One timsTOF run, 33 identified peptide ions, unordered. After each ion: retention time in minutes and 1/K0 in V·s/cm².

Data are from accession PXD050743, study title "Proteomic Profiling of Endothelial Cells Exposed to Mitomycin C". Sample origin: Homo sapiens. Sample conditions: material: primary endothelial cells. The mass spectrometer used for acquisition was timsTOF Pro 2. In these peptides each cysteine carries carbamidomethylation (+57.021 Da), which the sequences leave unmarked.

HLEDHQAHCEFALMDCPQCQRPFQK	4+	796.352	25.8	1.010
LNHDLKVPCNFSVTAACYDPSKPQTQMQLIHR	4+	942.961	37.8	1.099
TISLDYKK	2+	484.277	14.2	0.866
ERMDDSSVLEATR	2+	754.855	17.4	1.005
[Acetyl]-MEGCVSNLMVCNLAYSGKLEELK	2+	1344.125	57.6	1.408
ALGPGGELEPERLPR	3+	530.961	26.8	0.830
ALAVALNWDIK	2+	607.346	50.4	0.932
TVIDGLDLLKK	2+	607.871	40.4	0.974
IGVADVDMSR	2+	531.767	22.6	0.860
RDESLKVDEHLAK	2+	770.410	11.3	1.010
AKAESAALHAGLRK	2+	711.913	7.9	1.054
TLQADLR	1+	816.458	14.4	1.059
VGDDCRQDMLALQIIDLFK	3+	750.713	62.6	0.912
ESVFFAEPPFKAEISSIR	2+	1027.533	52.6	1.213
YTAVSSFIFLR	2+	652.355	54.1	0.986
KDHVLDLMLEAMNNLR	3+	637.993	59.4	0.876
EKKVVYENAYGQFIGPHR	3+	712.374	22.1	0.951
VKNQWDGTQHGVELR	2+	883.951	15.2	1.102
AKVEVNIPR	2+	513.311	17.0	0.864
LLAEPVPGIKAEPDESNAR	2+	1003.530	28.6	1.178
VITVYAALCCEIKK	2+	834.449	40.2	1.153
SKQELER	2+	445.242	4.3	0.795
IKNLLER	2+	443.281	15.2	0.807
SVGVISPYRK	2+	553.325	14.5	0.907
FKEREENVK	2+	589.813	5.9	0.917
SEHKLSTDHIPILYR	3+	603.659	25.4	0.889
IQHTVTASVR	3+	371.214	8.8	0.754
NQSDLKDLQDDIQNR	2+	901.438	23.3	1.128
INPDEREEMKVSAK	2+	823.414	10.5	1.063
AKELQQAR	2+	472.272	5.4	0.823
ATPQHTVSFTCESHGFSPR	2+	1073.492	19.1	1.291
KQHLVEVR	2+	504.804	7.6	0.872
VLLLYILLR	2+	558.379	63.2	0.910